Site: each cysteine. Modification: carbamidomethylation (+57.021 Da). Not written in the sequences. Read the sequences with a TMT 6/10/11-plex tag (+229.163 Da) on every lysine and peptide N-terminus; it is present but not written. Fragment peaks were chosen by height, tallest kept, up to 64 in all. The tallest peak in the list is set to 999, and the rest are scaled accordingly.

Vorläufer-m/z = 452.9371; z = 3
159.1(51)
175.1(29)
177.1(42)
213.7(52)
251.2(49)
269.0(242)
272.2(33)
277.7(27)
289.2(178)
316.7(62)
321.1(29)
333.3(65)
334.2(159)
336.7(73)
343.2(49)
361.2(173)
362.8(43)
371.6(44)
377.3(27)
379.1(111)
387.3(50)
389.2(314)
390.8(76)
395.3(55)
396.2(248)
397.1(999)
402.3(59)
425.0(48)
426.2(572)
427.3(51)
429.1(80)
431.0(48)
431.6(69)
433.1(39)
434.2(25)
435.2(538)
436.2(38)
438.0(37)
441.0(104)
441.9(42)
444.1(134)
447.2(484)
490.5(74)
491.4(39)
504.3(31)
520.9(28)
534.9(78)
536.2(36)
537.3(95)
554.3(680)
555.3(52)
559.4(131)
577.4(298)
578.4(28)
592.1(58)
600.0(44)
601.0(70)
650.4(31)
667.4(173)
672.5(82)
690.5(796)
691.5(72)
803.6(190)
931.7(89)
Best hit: FISLLQHNR (0.99)
Modified residues: only the fixed ones; Molecular formula: C59[13C]4H102N17[15N]O15; Monoisotopic mass: 1355.7877 Da; Error: +1.3 ppm; Explained intensity: 52%; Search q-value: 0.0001; Organism: Homo sapiens; Measured neutral mass: 1355.789 Da
Explained peaks: 690.5 is b4+ | 554.3 is y4+ | 426.2 is y3+ | 447.2 is parent-H2O+++ | 577.4 is b3+ | 803.6 is b5+ | 289.2 is y2+ | 667.4 is y5+ | 334.2 is y5++ | 559.4 is b3-H2O+ | 537.3 is y4-NH3+ | 931.7 is b6+ | 672.5 is b4-H2O+ | 534.9 is b7++ | 390.8 is y6++ | 490.5 is b2+ | 691.5 is b4+ isotope | 402.3 is b5++ | 592.1 is b8++ | 555.3 is y4+ isotope | 427.3 is y3+ isotope | 272.2 is y2-NH3+ | 650.4 is y5-NH3+ | 175.1 is y1+ | 578.4 is b3+ isotope | 377.3 is b1+ | 277.7 is y4++

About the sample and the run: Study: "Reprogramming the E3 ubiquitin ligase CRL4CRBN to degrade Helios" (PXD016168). Origin (species): Homo sapiens. enzyme=trypsin. Spectra from Orbitrap Fusion Lumos, fragmentation method CID. Fragments were measured at unit resolution, so match them within 0.5 m/z.